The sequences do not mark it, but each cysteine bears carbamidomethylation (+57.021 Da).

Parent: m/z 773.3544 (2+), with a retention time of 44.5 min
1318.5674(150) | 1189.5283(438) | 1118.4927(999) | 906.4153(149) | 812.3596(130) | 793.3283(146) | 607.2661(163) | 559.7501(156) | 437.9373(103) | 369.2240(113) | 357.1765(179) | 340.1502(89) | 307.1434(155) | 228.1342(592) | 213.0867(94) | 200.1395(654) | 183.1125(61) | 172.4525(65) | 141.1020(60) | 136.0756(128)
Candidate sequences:
#1 NLEAPDIGEYHCK (secure, 99%)
Modifications: only the fixed ones
Formula: C66H100N18O23S
Theoretical neutral mass: 1544.6929 Da
Precursor mass error: +0.8 ppm
Explained intensity: 88%
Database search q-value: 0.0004
Source protein: Titin (Ttn, A2ASS6)
Neutral mass: 1544.694 Da
Specificity: one end was not made by the enzyme
Residues the ladder does not order: N1-L2, P5-D6, G8-E9, Y10-H11, C12-K13
Peak assignments:
1318.5674(150) [y(11)] | 1189.5283(438) [y(10)] | 1118.4927(999) [y(9)] | 906.4153(149) [y(7)] | 812.3596(130) [none] | 793.3283(146) [y(6)] | 607.2661(163) [y(4)] | 559.7501(156) [y(9)(2+)] | 437.9373(103) [none] | 369.2240(113) [none] | 357.1765(179) [b(3)] | 340.1502(89) [b(3)-NH3] | 307.1434(155) [y(2)] | 228.1342(592) [b(2)] | 213.0867(94) [internal-PD] | 200.1395(654) [a(2)] | 183.1125(61) [none] | 172.4525(65) [none] | 141.1020(60) [none] | 136.0756(128) [Imm-Y]

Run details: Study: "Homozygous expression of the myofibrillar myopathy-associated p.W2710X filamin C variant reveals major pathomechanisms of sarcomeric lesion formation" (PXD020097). The sample analysed here came from Mus musculus. The protease here was trypsin. Analysis was carried out on Q Exactive.